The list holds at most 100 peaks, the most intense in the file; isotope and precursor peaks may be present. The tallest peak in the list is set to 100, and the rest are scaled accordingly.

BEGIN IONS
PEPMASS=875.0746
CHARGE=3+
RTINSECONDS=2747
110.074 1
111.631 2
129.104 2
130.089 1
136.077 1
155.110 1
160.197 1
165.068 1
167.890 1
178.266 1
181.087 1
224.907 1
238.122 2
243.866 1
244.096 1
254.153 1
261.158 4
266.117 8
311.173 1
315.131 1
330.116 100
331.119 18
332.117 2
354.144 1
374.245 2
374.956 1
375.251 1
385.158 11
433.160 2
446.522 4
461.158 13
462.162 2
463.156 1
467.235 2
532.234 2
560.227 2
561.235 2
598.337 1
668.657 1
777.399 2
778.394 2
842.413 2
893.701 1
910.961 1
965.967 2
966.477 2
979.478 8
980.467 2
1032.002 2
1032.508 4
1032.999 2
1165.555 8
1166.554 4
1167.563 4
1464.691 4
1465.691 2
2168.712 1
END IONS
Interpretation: QAMMVDQANGIEAVWHDESHLNK
Certainty: fairly high
Other contenders: none
Modifications: none
Matched intensity: 21%
Backbone bonds with an ion: 8 of 22
Protein match: Histo-blood group ABO system transferase (ABO, P16442)
Neutral mass: 2622.202 Da
Order taken from the database: Q1-V5, D6-I11, E12-V14, D17-E18, S19-H20, N22-K23
Peak assignments: H immonium 110.074 | y1-H2O+ 129.104 | y1-NH3+ 130.089 | y2+ 261.158 | y3+ 374.245 | y3+ isotope 375.251 | y5+ 598.337 | y7+ 842.413 | y17-NH3++ 965.967 | y17-NH3++ isotope 966.477 | y8+ 979.478 | y18++ 1032.002 | y18++ isotope 1032.508 | y9+ 1165.555 | y9+ isotope 1166.554 | y9+ 2nd isotope 1167.563 | y12+ 1464.691 | y12+ isotope 1465.691

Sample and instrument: The analysed material came from Homo sapiens. Fragmentation used: HCD.